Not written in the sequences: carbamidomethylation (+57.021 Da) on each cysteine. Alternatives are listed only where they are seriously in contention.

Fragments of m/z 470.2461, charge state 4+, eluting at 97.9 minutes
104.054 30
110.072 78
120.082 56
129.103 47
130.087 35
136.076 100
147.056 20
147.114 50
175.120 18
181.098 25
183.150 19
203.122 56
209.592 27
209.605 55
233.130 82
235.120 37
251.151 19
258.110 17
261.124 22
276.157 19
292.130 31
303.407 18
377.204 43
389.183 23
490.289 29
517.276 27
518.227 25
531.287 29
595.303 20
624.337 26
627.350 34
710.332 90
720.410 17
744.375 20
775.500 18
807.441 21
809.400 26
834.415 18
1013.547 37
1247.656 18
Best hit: LPYQEPHSWIHLTEK, probability 99%
Mods: none | Monoisotopic mass: 1876.9472 Da | Precursor mass error: +4.3 ppm | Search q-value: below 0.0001 | Protein's organism: Drosophila melanogaster
Assigned peaks:
mz,ion
110.072,immonium H
129.103,y1-H2O
130.087,y1-NH3
136.076,immonium Y
147.114,y1
183.150,a2
276.157,y2
377.204,y3
389.183,internal PYQ
490.289,y4
518.227,internal PYQE
624.337,y10²⁺
627.350,y5
744.375,y12-NH3²⁺
834.415,y13²⁺
1013.547,y8
1247.656,y10

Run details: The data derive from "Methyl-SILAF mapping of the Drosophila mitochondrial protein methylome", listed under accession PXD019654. The biological material was derived from Drosophila melanogaster. Peptides were generated by digestion with trypsin. Precursor fragmentation: HCD.